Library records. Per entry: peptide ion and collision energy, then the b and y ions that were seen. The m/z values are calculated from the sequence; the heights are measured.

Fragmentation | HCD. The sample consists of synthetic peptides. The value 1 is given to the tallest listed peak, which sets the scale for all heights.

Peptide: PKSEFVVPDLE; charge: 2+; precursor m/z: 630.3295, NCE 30
1112.599,"0.09" <b10>
999.515,"0.27" <b9>
884.488,"0.03" <b8>
787.435,"0.99" <b7>
688.366,"0.45" <b6>
589.298,"0.09" <b5>
572.293,"0.19" <y5>
556.803,"0.03" <b10++>
500.261,"0.11" <b9++>
473.224,"1.00" <y4>
442.230,"0.04" <b4>
394.221,"0.03" <b7++>
376.171,"0.04" <y3>
313.187,"0.02" <b3>
261.145,"0.34" <y2>
226.155,"0.10" <b2>
148.060,"0.35" <y1>

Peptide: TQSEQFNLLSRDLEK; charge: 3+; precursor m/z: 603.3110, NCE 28
1234.679,"0.02" <y10>
1087.611,"0.02" <y9>
973.568,"0.02" <y8>
860.484,"0.04" <y7>
853.939,"0.03" <y14++>
789.910,"1.00" <y13++>
747.400,"0.06" <y6>
746.394,"0.12" <y12++>
681.872,"0.08" <y11++>
617.843,"0.08" <y10++>
544.309,"0.03" <y9++>
430.745,"0.01" <y7++>
389.239,"0.03" <y3>
317.146,"0.02" <b3>
276.155,"0.02" <y2>
230.114,"0.22" <b2>
147.113,"0.05" <y1>

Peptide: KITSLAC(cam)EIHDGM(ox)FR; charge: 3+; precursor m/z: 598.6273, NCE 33
1251.525,"0.12" <y10>
1180.487,"0.18" <y9>
1020.457,"0.18" <y8>
1016.544,"0.12" <b9>
903.460,"0.18" <b8>
891.414,"0.29" <y7>
833.390,"0.29" <y14++>
778.330,"1.00" <y6>
776.848,"1.00" <y13++>
774.418,"0.12" <b7>
726.324,"0.35" <y12++>
682.808,"0.29" <y11++>
641.271,"0.82" <y5>
626.266,"0.71" <y10++>
614.387,"0.12" <b6>
590.747,"0.47" <y9++>
543.350,"0.12" <b5>
526.244,"0.76" <y4>
510.732,"0.06" <y8++>
446.211,"0.18" <y7++>
389.669,"0.76" <y6++>
343.234,"0.12" <b3>
322.187,"0.18" <y2>
242.186,"0.47" <b2>
175.119,"0.71" <y1>

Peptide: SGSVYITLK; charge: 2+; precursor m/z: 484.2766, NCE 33
880.514,"0.10" <y8>
823.492,"0.18" <y7>
736.460,"0.22" <y6>
637.392,"1.00" <y5>
474.329,"0.29" <y4>
368.734,"0.01" <y6++>
361.245,"0.52" <y3>
331.161,"0.03" <b4>
319.200,"0.02" <y5++>
260.197,"0.20" <y2>
232.093,"0.26" <b3>
147.113,"0.25" <y1>
145.061,"0.36" <b2>

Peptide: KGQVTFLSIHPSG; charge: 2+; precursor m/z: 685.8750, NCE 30
1242.648,"0.04" <y12>
1111.626,"0.27" <b10>
1057.568,"0.03" <y10>
974.567,"0.17" <b9>
958.499,"0.08" <y9>
861.483,"0.07" <b8>
857.452,"0.04" <y8>
774.451,"0.06" <b7>
710.383,"0.03" <y7>
661.367,"0.04" <b6>
648.359,"0.03" <b12++>
604.843,"0.02" <b11++>
597.299,"0.06" <y6>
556.317,"0.17" <b10++>
514.298,"0.03" <b5>
413.251,"0.10" <b4>
397.183,"0.13" <y4>
314.182,"0.05" <b3>
260.124,"1.00" <y3>
186.124,"0.03" <b2>
163.071,"0.03" <y2>

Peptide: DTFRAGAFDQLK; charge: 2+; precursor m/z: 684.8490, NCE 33
1222.585,"0.14" <b11>
1109.501,"0.54" <b10>
981.442,"1.00" <b9>
866.416,"0.29" <b8>
849.446,"0.08" <y8>
778.409,"0.05" <y7>
721.388,"0.01" <y6>
719.347,"0.25" <b7>
650.351,"0.03" <y5>
648.310,"0.05" <b6>
627.336,"0.21" <y11++>
611.796,"0.02" <b11++>
591.289,"0.05" <b5>
576.812,"0.02" <y10++>
555.254,"0.03" <b10++>
520.251,"0.10" <b4>
503.282,"0.06" <y4>
491.225,"0.08" <b9++>
433.711,"0.04" <b8++>
388.255,"0.10" <y3>
360.177,"0.01" <b7++>
260.197,"0.24" <y2>
217.082,"0.07" <b2>
147.113,"0.36" <y1>